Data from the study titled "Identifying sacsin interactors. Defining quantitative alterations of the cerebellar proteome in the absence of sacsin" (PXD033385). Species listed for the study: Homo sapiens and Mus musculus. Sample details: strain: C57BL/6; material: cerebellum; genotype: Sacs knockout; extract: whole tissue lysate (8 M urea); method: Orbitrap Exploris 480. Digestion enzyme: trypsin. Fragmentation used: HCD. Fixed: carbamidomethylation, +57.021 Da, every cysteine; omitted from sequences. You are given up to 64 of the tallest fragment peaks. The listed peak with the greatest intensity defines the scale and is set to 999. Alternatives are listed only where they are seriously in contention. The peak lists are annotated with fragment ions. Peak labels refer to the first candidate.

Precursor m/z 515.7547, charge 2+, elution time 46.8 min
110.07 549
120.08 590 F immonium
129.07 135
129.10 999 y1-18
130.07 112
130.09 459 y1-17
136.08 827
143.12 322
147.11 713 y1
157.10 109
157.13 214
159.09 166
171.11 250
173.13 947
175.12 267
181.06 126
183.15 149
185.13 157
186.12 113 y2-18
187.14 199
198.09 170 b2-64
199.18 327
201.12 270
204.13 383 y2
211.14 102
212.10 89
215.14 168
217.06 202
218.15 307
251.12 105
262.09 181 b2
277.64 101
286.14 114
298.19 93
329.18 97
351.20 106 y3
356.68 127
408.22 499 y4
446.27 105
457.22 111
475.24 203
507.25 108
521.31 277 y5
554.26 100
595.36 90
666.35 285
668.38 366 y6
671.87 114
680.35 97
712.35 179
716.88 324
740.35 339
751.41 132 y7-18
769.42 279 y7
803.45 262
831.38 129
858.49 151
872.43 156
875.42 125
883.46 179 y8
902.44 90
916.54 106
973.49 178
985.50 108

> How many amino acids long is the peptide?
9 residues long.

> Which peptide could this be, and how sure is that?
M[+15.9949]NTFLGFGK (very high, 99%)

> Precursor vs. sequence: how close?
From the calculated m/z, 515.7550, an error of -0.5 ppm follows.

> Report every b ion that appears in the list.
b2.

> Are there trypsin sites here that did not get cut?
The peptide contains none.

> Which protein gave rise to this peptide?
Ubiquitin carboxyl-terminal hydrolase 5 (USP5, P45974, Homo sapiens), residues 47 to 55 (shared; other genes: 1).